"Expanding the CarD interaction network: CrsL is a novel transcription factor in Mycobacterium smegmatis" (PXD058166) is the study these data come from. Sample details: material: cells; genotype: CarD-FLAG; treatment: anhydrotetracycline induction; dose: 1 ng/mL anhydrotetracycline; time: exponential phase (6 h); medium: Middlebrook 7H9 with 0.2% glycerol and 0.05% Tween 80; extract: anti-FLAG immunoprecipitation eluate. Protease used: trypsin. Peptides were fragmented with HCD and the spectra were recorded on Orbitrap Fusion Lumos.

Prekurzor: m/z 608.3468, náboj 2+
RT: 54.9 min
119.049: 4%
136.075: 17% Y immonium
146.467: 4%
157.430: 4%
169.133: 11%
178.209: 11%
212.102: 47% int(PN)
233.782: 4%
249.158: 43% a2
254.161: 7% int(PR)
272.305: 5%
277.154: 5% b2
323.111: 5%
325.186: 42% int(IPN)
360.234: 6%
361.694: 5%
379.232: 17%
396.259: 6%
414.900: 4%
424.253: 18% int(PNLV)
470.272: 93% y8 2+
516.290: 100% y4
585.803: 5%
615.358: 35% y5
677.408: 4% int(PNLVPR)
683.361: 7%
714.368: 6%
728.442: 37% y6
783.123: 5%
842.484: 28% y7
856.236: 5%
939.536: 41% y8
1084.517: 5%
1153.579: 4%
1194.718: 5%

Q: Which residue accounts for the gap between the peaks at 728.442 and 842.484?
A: That is a gap of 114.042, so it matches asparagine (N) (residue mass 114.043).

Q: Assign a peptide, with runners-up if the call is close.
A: YIPNLVPRPF
Estimated confidence: confident

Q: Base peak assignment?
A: For m/z 516.290, the assignment is y4: the last 4 residues (PRPF), charge 1+.